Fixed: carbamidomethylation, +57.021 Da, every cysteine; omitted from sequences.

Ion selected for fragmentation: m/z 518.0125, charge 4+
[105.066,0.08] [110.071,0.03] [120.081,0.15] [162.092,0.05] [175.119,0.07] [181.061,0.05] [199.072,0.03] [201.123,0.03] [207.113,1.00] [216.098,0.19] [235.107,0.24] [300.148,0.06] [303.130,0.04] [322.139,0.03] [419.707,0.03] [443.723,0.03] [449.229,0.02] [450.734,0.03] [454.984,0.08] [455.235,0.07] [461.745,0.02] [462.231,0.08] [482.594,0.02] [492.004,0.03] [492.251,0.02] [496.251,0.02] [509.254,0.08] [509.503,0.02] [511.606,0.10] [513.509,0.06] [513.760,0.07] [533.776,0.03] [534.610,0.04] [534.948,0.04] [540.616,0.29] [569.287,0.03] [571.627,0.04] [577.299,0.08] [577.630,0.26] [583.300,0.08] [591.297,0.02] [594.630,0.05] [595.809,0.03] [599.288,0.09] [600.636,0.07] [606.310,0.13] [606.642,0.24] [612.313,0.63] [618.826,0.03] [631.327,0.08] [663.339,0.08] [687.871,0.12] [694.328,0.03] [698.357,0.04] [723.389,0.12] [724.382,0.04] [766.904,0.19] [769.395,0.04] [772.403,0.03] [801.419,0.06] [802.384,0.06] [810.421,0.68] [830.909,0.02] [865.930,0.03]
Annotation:
y1	175.119
y4	462.231
y5	599.288
y5++	300.148
y6	698.357
y7	769.395
y8++	449.229
y10++	595.809
y11++	631.327
y12++	687.871
y13++	723.389
y13+++	482.594
y14++	766.904
y14+++	511.606
y15++	810.421
y15+++	540.616
y16+++	583.300
y17+++	612.313
y18++++	496.251
b2	235.107
b3	322.139
y15-H2O++	801.419
y16-NH3++	865.930
b10-H2O++	509.254
a2	207.113
prec-H2O++++	513.509
prec-NH3++++	513.760
int. SQ	216.098
int. SQS	303.130
immonium H	110.071
immonium F	120.081
Rank 1: SFSQSSALARHQAVHTADR 0.99
Modified residues: none
Calculated monoisotopic mass: 2068.0198 Da
Mass error: +0.5 ppm
Cleavages seen: 15 of 18
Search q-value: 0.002
Neutral mass: 2068.021 Da
Order not shown by the fragments: R10-H11, T16-D18

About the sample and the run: Recorded for this sample: run type: standard; material: synthetic tryptic peptide pool. Measured on Orbitrap Fusion ETD (HCD). The peptides are synthetic standards.